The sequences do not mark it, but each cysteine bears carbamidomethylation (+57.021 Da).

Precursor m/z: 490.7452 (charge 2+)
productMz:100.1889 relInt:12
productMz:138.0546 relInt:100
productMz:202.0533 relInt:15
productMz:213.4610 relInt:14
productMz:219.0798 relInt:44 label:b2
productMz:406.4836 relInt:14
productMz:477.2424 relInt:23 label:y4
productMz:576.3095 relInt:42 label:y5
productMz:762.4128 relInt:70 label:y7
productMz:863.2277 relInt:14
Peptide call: AM(ox)SVVSSQR
Estimated confidence: highly likely, 90%
Next best: none found
Monoisotopic mass: 979.4757 Da; Share of listed intensity explained: 51%; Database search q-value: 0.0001

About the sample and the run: Sample from Microbacterium sp. Sample conditions: strain: Viu2A. Proteolytic enzyme: trypsin. Source instrument: Q Exactive HF.